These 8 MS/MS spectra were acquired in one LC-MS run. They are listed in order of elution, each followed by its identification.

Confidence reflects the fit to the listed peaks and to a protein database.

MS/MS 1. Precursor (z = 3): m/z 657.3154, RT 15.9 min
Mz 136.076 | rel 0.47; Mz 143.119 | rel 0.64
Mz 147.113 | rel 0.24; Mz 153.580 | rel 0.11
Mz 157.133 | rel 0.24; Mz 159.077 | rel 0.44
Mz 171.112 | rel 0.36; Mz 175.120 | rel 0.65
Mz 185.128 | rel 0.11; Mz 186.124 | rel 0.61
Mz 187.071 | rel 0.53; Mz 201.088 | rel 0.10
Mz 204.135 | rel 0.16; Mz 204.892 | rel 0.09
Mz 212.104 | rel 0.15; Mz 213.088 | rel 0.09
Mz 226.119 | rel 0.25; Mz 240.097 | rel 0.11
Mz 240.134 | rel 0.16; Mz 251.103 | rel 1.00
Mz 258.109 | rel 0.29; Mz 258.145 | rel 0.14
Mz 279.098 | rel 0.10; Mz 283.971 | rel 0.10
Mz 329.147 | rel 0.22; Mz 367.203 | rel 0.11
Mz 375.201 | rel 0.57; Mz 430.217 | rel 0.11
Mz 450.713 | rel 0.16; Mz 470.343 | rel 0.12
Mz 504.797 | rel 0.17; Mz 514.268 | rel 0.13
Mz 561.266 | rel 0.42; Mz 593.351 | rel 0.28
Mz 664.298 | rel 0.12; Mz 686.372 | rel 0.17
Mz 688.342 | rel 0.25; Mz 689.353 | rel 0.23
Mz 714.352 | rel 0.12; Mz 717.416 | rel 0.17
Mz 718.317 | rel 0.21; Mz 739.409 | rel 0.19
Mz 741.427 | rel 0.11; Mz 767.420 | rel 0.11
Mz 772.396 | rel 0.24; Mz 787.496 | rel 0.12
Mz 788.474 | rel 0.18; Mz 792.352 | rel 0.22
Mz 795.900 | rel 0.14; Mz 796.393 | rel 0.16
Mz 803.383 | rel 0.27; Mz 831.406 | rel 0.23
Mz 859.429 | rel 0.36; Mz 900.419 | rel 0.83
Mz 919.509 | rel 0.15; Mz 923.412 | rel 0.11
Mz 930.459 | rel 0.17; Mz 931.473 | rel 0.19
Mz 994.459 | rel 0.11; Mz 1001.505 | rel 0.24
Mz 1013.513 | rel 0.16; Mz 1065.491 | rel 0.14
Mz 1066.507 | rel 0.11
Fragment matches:
| m/z | ion |
|---|---|
| 175.120 | y1 |
| 375.201 | y3 |
| 561.266 | y5 |
| 689.353 | y6 |
| 923.412 | y8 |
| 994.459 | y9 |
| 1065.491 | y10 |
| 279.098 | b2 |
| 664.298 | b6 |
| 792.352 | b7 |
| 772.396 | y7-CH4SO |
| 859.429 | y8-CH4SO |
| 930.459 | y9-CH4SO |
| 1001.505 | y10-CH4SO |
| 251.103 | a2 |
| 258.109 | int ADA |
| 329.147 | int AEQ |
| 136.076 | immonium Y |
Proposed peptide: DYGKAEQLAASM(ox)KADAER
Confidence in the match: confident, 99%
Mods: oxidation on M12; Cleavages seen: 10 of 17

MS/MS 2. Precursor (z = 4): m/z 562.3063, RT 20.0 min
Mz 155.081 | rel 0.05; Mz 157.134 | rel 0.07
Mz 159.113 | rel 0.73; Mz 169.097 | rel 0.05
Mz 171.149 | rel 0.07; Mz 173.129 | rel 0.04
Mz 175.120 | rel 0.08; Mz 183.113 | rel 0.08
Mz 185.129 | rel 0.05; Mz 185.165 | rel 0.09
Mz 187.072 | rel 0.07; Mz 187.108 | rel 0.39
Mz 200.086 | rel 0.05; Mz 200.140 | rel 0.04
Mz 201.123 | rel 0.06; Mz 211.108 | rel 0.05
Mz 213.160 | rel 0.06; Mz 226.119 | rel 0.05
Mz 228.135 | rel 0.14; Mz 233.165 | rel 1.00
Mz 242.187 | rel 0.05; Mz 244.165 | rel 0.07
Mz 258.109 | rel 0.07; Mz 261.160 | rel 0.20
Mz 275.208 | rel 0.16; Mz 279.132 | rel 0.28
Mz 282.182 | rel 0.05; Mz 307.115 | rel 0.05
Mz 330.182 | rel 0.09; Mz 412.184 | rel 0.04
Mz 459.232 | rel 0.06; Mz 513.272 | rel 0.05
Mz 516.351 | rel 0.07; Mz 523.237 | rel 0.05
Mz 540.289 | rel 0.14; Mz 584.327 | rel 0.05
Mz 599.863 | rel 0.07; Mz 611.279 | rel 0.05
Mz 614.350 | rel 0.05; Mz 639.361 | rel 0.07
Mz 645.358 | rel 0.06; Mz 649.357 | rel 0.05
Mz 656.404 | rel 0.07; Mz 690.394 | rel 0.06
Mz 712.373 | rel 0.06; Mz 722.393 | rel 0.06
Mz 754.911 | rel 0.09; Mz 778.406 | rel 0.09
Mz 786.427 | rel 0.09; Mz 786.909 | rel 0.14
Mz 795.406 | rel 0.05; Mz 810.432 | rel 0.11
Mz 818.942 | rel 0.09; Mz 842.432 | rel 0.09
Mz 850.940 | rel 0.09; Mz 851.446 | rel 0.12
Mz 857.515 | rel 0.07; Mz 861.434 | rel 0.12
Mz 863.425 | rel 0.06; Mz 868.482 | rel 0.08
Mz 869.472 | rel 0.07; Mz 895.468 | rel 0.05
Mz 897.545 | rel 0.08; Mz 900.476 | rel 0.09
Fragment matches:
| m/z | ion |
|---|---|
| 275.208 | y2 |
| 516.351 | y4 |
| 778.406 | y6 |
| 722.393 | y12++ |
| 786.909 | y13++ |
| 850.940 | y14++ |
| 900.476 | y15++ |
| 261.160 | b2 |
| 614.350 | y5-NH3 |
| 690.394 | y12-CH4SO++ |
| 754.911 | y13-CH4SO++ |
| 818.942 | y14-CH4SO++ |
| 868.482 | y15-CH4SO++ |
| 330.182 | b3-H2O |
| 842.432 | b8-H2O |
| 233.165 | a2 |
| 851.446 | y14++ iso1 |
Proposed peptide: FLSVVQEGRPNLQM(ox)DQIKK
Confidence in the match: probable, 90%
Mods: oxidation on M14; Cleavages seen: 8 of 18

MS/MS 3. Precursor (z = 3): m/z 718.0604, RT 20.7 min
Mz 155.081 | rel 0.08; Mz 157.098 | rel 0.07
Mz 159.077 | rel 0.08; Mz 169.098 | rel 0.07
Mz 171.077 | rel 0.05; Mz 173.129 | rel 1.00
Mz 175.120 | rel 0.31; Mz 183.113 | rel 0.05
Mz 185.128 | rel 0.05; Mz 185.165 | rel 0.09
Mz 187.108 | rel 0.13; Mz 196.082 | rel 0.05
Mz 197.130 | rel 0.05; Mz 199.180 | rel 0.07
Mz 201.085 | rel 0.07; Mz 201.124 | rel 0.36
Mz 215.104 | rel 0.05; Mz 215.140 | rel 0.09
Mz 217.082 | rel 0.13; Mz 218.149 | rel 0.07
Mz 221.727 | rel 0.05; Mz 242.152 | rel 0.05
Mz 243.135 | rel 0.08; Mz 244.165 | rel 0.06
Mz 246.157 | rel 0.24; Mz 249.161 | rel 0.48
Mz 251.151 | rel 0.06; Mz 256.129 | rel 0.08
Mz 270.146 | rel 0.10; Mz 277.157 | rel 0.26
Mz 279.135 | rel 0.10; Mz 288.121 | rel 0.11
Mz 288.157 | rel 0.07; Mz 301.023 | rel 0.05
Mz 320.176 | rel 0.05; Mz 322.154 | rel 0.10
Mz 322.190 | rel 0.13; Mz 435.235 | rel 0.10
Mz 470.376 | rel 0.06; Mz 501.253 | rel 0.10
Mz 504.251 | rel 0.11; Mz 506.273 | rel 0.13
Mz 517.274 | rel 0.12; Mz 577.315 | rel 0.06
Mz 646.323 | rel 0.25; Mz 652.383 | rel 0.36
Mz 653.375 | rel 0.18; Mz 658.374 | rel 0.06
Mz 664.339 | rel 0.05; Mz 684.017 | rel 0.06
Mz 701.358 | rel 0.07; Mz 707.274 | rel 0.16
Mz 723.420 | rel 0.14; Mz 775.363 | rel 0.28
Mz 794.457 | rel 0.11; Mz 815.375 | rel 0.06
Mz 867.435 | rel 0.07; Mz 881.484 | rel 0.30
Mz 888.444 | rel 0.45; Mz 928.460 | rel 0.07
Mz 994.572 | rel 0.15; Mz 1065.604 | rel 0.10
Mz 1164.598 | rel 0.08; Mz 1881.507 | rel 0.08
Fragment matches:
| m/z | ion |
|---|---|
| 218.149 | y2 |
| 652.383 | y6 |
| 723.420 | y7 |
| 794.457 | y8 |
| 881.484 | y9 |
| 994.572 | y10 |
| 1065.604 | y11 |
| 201.124 | b2 |
| 288.157 | b3 |
| 183.113 | b2-H2O |
| 270.146 | b3-H2O |
| 173.129 | a2 |
| 256.129 | int APS |
| 288.121 | int SEA |
| 322.154 | int PSH |
| 322.190 | int HIA |
| 435.235 | int PSHI |
| 506.273 | int PSHIA |
Proposed peptide: SLSEAEQTKLALSAAPSHIAK
Confidence in the match: probable, 90%
Mods: none; Cleavages seen: 9 of 20

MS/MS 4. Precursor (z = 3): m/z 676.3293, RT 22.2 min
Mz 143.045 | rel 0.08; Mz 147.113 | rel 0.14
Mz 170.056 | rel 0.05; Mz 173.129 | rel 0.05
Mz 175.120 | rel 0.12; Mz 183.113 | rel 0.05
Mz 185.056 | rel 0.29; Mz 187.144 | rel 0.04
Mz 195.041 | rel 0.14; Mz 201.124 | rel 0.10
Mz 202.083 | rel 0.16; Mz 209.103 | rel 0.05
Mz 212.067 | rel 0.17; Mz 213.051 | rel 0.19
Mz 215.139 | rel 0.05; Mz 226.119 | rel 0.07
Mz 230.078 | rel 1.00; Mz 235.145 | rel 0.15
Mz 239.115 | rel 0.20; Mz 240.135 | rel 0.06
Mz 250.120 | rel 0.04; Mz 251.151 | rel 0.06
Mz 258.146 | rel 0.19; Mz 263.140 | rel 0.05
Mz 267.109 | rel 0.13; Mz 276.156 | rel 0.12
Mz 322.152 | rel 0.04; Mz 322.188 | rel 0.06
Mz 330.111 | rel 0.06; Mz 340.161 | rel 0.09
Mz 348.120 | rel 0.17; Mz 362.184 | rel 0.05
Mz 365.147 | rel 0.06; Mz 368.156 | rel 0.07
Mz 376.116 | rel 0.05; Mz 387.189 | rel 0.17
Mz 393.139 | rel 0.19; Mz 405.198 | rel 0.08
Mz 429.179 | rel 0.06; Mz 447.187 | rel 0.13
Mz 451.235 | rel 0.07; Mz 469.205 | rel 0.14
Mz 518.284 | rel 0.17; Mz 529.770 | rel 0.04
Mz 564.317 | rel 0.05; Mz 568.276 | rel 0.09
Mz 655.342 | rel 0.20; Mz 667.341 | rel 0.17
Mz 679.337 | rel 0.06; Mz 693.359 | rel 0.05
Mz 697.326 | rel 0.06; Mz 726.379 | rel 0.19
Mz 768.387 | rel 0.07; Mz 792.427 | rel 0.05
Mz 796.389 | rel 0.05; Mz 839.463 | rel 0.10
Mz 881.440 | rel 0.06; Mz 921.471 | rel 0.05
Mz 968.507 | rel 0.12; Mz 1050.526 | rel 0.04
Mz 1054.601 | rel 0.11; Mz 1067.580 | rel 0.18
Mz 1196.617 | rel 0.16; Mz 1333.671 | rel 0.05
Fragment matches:
| m/z | ion |
|---|---|
| 147.113 | y1 |
| 276.156 | y2 |
| 405.198 | y3 |
| 518.284 | y4 |
| 655.342 | y5 |
| 726.379 | y6 |
| 839.463 | y7 |
| 968.507 | y8 |
| 1067.580 | y9 |
| 1196.617 | y10 |
| 1333.671 | y11 |
| 667.341 | y11++ |
| 768.387 | y13++ |
| 230.078 | b2 |
| 393.139 | b3 |
| 258.146 | y2-H2O |
| 387.189 | y3-H2O |
| 212.067 | b2-H2O |
| 213.051 | b2-NH3 |
| 376.116 | b3-NH3 |
| 202.083 | a2 |
| 365.147 | a3 |
| 173.129 | int VT-CO |
| 183.113 | int VT-H2O |
| 201.124 | int VT |
| 209.103 | int AH |
| 235.145 | int YV-CO |
| 239.115 | int TH |
| 251.151 | int HL |
| 263.140 | int YV |
| 267.109 | int HE |
| 322.152 | int TTH-H2O |
| 322.188 | int IAH |
| 340.161 | int TTH |
| 368.156 | int THE |
| 469.205 | int TTHE |
Proposed peptide: DNYVTTHEVEIAHLEEK
Confidence in the match: confident, 99%
Mods: none; Cleavages seen: 14 of 16

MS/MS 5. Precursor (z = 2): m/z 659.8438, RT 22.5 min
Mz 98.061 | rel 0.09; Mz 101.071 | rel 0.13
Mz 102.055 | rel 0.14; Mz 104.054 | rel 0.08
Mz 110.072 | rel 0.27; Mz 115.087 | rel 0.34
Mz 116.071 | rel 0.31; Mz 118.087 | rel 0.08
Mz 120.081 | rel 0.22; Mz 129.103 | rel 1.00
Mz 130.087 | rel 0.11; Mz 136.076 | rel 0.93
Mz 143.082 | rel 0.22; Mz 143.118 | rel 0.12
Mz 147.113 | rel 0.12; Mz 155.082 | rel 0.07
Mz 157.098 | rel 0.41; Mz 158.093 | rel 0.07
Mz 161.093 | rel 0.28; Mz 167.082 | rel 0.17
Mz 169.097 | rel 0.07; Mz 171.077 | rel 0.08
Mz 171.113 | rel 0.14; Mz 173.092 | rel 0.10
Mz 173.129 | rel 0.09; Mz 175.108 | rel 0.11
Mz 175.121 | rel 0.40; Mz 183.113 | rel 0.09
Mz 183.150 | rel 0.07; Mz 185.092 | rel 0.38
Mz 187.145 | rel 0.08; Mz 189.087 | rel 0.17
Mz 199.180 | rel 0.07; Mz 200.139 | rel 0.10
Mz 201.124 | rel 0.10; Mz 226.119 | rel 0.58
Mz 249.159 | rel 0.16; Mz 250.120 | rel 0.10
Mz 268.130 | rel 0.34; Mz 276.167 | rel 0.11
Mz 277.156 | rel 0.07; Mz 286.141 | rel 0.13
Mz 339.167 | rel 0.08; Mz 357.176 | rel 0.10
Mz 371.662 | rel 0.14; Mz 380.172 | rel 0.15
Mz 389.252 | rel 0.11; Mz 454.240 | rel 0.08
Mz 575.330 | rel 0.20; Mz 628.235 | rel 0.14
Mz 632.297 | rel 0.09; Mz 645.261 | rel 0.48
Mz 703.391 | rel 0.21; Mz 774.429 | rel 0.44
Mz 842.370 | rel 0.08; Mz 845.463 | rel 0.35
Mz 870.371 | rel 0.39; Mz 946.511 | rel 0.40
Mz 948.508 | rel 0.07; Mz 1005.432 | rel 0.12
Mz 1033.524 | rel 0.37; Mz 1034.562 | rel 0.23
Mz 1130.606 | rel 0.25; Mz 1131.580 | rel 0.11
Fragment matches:
| m/z | ion |
|---|---|
| 175.121 | y1 |
| 276.167 | y2 |
| 389.252 | y3 |
| 575.330 | y4 |
| 703.391 | y5 |
| 774.429 | y6 |
| 845.463 | y7 |
| 946.511 | y8 |
| 1130.606 | y10 |
| 189.087 | b2 |
| 286.141 | b3 |
| 158.093 | y1-NH3 |
| 171.077 | b2-H2O |
| 268.130 | b3-H2O |
| 161.093 | a2 |
| 357.176 | int PSTA |
| 101.071 | immonium Q |
Proposed peptide: STPSTAAQWLTR
Confidence in the match: confident, 99%
Mods: none; Cleavages seen: 10 of 11

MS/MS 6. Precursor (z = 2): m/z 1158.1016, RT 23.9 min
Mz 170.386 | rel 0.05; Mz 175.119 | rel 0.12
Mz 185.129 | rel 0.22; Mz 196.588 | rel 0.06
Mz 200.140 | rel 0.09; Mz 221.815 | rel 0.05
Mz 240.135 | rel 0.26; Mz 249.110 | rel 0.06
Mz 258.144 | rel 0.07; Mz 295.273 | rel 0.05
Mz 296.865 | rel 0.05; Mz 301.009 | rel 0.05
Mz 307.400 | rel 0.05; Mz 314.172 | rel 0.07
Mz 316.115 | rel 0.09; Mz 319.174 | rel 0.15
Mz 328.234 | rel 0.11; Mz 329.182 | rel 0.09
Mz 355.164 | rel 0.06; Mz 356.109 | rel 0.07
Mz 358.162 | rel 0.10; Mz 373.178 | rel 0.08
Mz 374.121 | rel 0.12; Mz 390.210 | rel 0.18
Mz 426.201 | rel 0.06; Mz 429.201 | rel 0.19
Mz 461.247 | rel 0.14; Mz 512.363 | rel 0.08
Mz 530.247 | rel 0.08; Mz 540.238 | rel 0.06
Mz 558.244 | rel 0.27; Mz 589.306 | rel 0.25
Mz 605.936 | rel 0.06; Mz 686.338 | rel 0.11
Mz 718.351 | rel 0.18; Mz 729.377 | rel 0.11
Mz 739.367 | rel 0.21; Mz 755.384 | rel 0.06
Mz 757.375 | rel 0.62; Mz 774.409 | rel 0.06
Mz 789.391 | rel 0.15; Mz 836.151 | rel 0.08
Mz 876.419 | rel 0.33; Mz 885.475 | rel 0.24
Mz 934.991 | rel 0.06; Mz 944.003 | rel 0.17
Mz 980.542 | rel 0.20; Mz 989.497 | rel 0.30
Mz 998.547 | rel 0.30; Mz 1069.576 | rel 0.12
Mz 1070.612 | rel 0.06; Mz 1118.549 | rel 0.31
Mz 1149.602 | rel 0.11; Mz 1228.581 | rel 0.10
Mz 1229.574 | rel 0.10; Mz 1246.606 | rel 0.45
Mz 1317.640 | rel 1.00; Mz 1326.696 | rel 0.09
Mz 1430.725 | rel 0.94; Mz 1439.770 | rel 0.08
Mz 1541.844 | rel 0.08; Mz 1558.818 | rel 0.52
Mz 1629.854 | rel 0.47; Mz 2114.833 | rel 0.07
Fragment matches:
| m/z | ion |
|---|---|
| 175.119 | y1 |
| 319.174 | y3 |
| 390.210 | y4 |
| 461.247 | y5 |
| 589.306 | y6 |
| 718.351 | y7 |
| 789.391 | y8 |
| 876.419 | y9 |
| 989.497 | y10 |
| 1118.549 | y11 |
| 1246.606 | y12 |
| 1317.640 | y13 |
| 1430.725 | y14 |
| 1558.818 | y15 |
| 1629.854 | y16 |
| 944.003 | y18++ |
| 185.129 | b2 |
| 314.172 | b3 |
| 429.201 | b4 |
| 558.244 | b5 |
| 686.338 | b6 |
| 757.375 | b7 |
| 885.475 | b8 |
| 998.547 | b9 |
| 1326.696 | b12 |
| 1439.770 | b13 |
| 373.178 | y4-NH3 |
| 1228.581 | y12-H2O |
| 1229.574 | y12-NH3 |
| 934.991 | y18-H2O++ |
| 540.238 | b5-H2O |
| 739.367 | b7-H2O |
| 980.542 | b9-H2O |
| 755.384 | b14-NH3++ |
| 530.247 | a5 |
| 729.377 | a7 |
| 200.140 | int KA |
| 240.135 | int EK-H2O |
| 258.144 | int EK |
| 328.234 | int KAK |
| 329.182 | int EKA |
| 356.109 | int EDE-H2O |
| 358.162 | int LED |
| 374.121 | int EDE |
Proposed peptide: ALEDEKAKLAQELSAEQAAGSR
Confidence in the match: confident, 99%
Mods: none; Cleavages seen: 19 of 21

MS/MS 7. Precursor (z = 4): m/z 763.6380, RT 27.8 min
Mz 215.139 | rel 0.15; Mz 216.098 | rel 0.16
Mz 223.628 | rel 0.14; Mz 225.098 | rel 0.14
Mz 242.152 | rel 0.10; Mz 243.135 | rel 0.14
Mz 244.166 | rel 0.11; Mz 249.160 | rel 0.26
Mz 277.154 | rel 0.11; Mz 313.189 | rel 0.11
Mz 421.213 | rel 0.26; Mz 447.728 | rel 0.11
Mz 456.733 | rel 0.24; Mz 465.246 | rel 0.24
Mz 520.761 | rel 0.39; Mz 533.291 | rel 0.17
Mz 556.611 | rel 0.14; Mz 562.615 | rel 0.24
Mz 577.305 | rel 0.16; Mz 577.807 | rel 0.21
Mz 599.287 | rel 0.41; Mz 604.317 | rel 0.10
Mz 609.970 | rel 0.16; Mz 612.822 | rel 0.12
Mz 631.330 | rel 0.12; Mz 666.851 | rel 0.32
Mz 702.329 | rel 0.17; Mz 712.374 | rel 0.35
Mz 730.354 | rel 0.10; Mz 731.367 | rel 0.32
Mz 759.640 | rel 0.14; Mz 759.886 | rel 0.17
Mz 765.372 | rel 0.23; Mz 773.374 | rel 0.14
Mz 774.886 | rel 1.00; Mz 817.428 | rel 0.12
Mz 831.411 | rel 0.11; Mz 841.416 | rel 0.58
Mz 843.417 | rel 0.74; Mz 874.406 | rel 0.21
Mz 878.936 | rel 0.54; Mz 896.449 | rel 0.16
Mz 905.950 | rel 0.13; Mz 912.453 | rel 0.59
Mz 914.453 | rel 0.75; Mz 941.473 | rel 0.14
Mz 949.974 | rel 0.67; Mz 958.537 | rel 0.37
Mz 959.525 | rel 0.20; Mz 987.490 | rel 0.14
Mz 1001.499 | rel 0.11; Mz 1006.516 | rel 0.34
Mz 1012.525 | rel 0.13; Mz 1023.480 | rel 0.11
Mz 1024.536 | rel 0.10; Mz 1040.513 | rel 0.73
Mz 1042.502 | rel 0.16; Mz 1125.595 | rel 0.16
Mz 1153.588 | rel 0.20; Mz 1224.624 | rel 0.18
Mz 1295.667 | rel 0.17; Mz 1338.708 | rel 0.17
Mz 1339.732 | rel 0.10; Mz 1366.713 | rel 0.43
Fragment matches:
| m/z | ion |
|---|---|
| 223.628 | y3++ |
| 631.330 | y12++ |
| 666.851 | y13++ |
| 731.367 | y14++ |
| 774.886 | y15++ |
| 843.417 | y16++ |
| 562.615 | y16+++ |
| 878.936 | y17++ |
| 914.453 | y18++ |
| 609.970 | y18+++ |
| 949.974 | y19++ |
| 1006.516 | y20++ |
| 599.287 | b5 |
| 712.374 | b6 |
| 841.416 | b7 |
| 421.213 | b7++ |
| 912.453 | b8 |
| 456.733 | b8++ |
| 1040.513 | b9 |
| 520.761 | b9++ |
| 1153.588 | b10 |
| 577.305 | b10++ |
| 1224.624 | b11 |
| 612.822 | b11++ |
| 1295.667 | b12 |
| 1366.713 | b13 |
| 874.406 | y8-NH3 |
| 987.490 | y9-NH3 |
| 905.950 | y18-NH3++ |
| 447.728 | b8-H2O++ |
| 1023.480 | b9-NH3 |
| 604.317 | b11-NH3++ |
| 1012.525 | a9 |
| 1338.708 | a13 |
| 215.139 | int LT |
| 216.098 | int ASG |
| 225.098 | int HS |
| 242.152 | int QL |
| 243.135 | int EL |
| 313.189 | int AQL |
| 577.807 | b10++ iso1 |
Proposed peptide: QRNAELEAQLAAAHSEASGLLTASGERDR
Confidence in the match: probable, 95%
Mods: none; Cleavages seen: 14 of 28

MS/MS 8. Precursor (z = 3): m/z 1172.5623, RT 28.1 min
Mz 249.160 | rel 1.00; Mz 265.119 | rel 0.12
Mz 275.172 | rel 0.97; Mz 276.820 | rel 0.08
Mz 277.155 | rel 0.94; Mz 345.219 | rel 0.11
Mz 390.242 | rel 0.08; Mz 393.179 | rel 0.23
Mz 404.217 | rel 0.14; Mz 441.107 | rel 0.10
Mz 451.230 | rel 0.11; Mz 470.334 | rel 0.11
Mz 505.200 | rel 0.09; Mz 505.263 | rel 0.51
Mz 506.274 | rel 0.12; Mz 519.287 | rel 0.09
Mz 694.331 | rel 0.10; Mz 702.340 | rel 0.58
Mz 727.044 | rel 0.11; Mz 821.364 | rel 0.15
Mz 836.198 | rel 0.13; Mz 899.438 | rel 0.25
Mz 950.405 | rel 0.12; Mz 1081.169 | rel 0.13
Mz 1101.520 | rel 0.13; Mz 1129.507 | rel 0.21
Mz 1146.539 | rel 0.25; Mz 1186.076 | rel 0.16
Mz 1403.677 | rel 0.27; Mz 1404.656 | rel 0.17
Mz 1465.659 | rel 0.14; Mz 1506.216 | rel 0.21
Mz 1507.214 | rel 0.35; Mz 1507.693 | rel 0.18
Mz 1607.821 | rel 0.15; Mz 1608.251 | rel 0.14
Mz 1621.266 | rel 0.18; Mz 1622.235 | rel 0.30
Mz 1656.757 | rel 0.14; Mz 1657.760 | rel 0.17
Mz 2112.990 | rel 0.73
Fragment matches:
| m/z | ion |
|---|---|
| 275.172 | y3 |
| 404.217 | y4 |
| 505.263 | y5 |
| 821.364 | y8 |
| 950.405 | y9 |
| 1146.539 | y11 |
| 1403.677 | y13 |
| 702.340 | y13++ |
| 277.155 | b2 |
| 390.242 | b3 |
| 519.287 | b4 |
| 2112.990 | b20 |
| 1506.216 | b28++ |
| 1621.266 | b30++ |
| 1656.757 | b31++ |
| 1129.507 | y11-NH3 |
| 249.160 | a2 |
Proposed peptide: YLIEEGGIDRTMISAGGYADTRPVESNDTEAGK
Confidence in the match: probable, 90%
Mods: none; Cleavages seen: 11 of 32

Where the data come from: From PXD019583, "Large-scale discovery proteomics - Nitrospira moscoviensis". Taxonomy: Nitrospira moscoviensis. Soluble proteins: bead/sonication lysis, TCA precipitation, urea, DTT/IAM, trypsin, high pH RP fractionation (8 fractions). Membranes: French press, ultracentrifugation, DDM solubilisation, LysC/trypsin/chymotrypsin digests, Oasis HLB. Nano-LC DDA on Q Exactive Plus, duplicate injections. Recorded for this sample: strain: M-1; genome: NZ_CP011801.1; material: cells; medium: NOB mineral salts medium with nitrite; setting: membrane bioreactor, steady state; extract: membrane protein fraction (DDM solubilised). Protease for the digest: trypsin.